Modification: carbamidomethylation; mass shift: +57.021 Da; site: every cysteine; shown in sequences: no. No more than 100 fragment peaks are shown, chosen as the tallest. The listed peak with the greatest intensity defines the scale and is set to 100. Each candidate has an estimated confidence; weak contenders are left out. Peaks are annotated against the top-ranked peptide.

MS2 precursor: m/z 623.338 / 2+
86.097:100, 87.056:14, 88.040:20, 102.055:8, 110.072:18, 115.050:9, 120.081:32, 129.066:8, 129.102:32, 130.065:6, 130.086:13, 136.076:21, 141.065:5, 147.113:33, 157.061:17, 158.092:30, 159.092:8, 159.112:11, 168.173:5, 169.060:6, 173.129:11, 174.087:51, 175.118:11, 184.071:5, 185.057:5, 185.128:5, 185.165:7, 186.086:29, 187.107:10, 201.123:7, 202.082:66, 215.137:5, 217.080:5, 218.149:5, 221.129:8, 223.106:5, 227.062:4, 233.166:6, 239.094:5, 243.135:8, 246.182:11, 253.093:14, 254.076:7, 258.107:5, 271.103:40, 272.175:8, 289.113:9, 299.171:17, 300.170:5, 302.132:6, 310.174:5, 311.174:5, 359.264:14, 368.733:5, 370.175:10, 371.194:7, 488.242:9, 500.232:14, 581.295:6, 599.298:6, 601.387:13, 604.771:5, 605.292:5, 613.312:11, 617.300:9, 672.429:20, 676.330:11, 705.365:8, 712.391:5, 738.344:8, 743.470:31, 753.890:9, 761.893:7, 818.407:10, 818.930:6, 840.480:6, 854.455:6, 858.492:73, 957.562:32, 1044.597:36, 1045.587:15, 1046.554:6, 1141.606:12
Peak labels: 86.10: imm. L/I | 87.06: a1 | 88.04: imm. D | 102.06: imm. E | 129.10: y1-18 | 130.09: y1-17 | 147.11: y1 | 159.11: internal-SV-28 | 174.09: a2 | 184.07: b2-18 | 185.06: b2-17 | 185.13: internal-AL | 187.11: internal-SV | 202.08: b2 | 215.14: internal-LE-28 | 243.14: internal-LE | 246.18: y2 | 258.11: internal-DAA | 271.10: b3-18 | 289.11: b3 | 302.13: internal-SVD | 359.26: y3 | 370.18: b4-18 | 371.19: internal-DAAL | 601.39: y5 | 672.43: y6 | 743.47: y7 | 840.48: y8-18 | 858.49: y8 | 957.56: y9 | 1044.60: y10
Candidate: NSSVDAALELVK
Reliability: secure, 99%
Explained intensity: 58%
Bond coverage: 9 of 11
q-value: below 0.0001
Protein match: FAD-dependent disulfide oxidoreductase (BATR1942_09355, A0ABN3ZC93)
Order not shown by the fragments: N1-S2, L8-E9

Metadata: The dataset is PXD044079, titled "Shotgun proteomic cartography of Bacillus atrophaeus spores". Species: Bacillus atrophaeus ATCC 9372. Sample details: strain: ATCC 9372; material: spores; extract: SDS-PAGE single band, trypsin digest. The peptides result from digestion with trypsin. The mass spectrometer used for acquisition was Q Exactive HF.